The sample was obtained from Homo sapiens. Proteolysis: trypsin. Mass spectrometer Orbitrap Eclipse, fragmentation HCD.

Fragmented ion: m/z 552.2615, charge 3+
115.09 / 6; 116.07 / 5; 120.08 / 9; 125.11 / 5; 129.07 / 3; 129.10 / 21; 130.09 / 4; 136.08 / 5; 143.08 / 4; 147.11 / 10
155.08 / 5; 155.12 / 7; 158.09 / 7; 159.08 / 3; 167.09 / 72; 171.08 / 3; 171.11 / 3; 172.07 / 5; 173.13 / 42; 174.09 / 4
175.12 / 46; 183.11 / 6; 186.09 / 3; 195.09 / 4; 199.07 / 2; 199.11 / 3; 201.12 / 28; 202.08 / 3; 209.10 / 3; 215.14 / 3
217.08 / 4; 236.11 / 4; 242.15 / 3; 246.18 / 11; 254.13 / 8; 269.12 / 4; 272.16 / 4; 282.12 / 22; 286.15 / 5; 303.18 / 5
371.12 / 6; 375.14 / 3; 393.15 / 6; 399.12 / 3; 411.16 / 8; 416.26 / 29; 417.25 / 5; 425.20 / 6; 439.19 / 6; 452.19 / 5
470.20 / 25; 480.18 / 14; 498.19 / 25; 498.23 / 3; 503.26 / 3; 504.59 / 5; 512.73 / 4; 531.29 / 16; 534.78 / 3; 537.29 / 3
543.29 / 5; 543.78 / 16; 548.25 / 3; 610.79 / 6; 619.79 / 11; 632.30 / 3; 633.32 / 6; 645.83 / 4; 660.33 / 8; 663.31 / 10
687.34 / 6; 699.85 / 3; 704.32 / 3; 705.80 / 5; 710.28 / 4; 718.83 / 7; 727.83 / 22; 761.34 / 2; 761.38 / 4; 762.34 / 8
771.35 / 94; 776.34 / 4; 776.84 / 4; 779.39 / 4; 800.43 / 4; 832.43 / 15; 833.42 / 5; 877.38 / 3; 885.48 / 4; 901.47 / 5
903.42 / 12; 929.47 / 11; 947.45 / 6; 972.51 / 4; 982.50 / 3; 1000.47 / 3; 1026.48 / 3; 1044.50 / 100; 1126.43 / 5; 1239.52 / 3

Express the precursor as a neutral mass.
The expression (m/z − 1.00728) × 3 evaluates to 1653.763 Da.

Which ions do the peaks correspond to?
175.12 y_1; 303.18 y_2; 416.26 y_3; 531.29 y_4; 660.33 y_5; 761.38 y_6; 832.43 y_7; 947.45 y_8; 1044.50 y_9; 619.79 y_10^2; 663.31 y_11^2; 727.83 y_12^2; 771.35 y_13^2; 201.12 b_2; 498.23 b_9^2; 1239.52 b_11; 158.09 y_1-NH3; 286.15 y_2-NH3; 1026.48 y_9-H2O; 610.79 y_10-H2O^2; 718.83 y_12-H2O^2; 762.34 y_13-H2O^2; 183.11 b_2-H2O; 173.13 a_2; 199.07 internal-SE-H2O; 217.08 internal-SE; 242.15 internal-LQ; 254.13 internal-SH[Carbamidomethyl]-CO; 282.12 internal-SH[Carbamidomethyl]; 393.15 internal-ESH[Carbamidomethyl]-H2O; 411.16 internal-ESH[Carbamidomethyl]; 498.19 internal-SESH[Carbamidomethyl]

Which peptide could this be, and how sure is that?
LSESH[Carbamidomethyl]PDATEDLQR
Confidence: 90%
Lower-ranked matches: n/a

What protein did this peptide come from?
Spectrin alpha chain, erythrocytic 1 (SPTA1, P02549), residues 1249 to 1262.

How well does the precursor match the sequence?
theoretical_mz=552.2604; error=+1.9 ppm.